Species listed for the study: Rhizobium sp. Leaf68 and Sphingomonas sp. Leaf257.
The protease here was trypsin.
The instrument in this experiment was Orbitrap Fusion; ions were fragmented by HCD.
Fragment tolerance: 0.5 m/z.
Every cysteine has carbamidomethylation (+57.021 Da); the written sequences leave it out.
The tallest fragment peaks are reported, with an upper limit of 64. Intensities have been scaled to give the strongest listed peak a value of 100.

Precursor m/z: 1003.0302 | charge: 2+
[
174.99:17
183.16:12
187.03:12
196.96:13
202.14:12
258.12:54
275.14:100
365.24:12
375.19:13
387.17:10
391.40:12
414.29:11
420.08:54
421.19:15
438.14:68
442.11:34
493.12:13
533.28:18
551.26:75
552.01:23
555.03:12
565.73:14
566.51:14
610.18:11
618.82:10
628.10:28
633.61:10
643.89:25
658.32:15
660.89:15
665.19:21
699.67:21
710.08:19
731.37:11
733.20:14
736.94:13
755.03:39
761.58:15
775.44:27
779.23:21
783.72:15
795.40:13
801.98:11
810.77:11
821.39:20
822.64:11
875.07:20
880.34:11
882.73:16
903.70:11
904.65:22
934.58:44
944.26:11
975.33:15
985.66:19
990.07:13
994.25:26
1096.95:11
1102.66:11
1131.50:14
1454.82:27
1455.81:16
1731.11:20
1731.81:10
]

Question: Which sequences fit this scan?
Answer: HHYLPLGLVAEVEGDTVR 99%

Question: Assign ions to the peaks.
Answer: 174.99 [y1]; 275.14 [b2]; 375.19 [y3]; 420.08 [b3-H2O]; 421.19 [b3-H2O isotope]; 438.14 [b3]; 533.28 [b4-H2O]; 551.26 [b4]; 658.32 [y6-H2O]; 761.58 [b6]; 775.44 [y7]; 904.65 [y8]; 934.58 [y17++]; 975.33 [y9]; 994.25 [precursor-H2O++]; 1454.82 [y14]; 1455.81 [y14 isotope]; 1731.11 [y16]; 1731.81 [b16]

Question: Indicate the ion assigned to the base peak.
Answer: m/z 275.14: b2, the first 2 residues (HH), charge 1+.